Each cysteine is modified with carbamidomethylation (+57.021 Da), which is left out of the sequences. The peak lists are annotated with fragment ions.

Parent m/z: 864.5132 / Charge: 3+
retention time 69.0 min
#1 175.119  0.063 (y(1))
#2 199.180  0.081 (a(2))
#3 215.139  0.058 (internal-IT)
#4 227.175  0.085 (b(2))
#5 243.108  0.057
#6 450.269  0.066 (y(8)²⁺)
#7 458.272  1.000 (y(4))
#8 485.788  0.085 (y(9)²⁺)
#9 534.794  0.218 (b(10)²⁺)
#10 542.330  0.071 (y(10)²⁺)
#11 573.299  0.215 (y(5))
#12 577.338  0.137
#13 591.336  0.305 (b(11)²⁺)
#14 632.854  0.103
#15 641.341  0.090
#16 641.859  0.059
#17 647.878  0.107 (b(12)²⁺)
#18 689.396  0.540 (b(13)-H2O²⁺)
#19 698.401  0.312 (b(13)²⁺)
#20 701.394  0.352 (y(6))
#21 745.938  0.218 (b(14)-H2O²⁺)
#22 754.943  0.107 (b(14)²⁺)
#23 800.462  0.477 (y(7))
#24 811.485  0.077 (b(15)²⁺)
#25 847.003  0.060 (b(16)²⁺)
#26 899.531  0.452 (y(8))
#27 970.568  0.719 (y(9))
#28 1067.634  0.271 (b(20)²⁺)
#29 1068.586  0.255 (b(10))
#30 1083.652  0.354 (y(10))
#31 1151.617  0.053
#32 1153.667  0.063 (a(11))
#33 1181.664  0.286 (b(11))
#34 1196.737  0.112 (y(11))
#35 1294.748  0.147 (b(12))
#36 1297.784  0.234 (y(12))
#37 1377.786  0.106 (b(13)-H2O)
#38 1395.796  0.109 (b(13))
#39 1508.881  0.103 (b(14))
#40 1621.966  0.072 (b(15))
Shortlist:
1. ILENLRGGTNIITLLAVVKDPVSR 0.99
Modified residues: none | Molecular formula: C115H203N33O34 | Error: +0.3 ppm | Cleavages seen: 13 of 23 | Taxon: Drosophila melanogaster | Precursor neutral mass: 2590.518 Da | Stretches of unproven order: E3-N10, P21-S23

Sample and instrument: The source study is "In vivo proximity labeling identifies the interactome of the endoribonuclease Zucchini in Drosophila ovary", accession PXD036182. The sample derives from Drosophila melanogaster. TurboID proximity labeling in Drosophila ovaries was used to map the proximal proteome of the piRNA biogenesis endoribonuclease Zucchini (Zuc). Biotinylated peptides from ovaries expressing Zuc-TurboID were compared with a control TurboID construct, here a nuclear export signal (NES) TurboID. Sample details: material: ovary; genotype: transgenic Zucchini-TurboID; treatment: bait: Zucchini-TurboID; extract: streptavidin-enriched biotinylated peptides. Enzyme used for proteolysis: trypsin. The instrument was Orbitrap Eclipse, and the fragmentation method was HCD.